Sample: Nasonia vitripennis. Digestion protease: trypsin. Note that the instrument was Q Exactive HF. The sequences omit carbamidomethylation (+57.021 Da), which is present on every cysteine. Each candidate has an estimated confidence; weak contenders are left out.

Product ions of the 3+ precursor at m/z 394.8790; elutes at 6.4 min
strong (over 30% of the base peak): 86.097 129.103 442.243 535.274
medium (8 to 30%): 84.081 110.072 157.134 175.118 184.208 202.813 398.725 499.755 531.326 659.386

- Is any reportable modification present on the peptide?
  None to report.

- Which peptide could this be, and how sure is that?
  IADSHQKVER
Estimated confidence: firm, 99%
Not ruled out: none in contention

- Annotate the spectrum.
  84.08 immonium K-NH3; 86.10 immonium L/I; 110.07 immonium H; 157.13 a2; 175.12 y1; 398.73 y6 2+; 442.24 y7 2+; 499.76 y8 2+; 531.33 y4; 535.27 y9 2+; 659.39 y5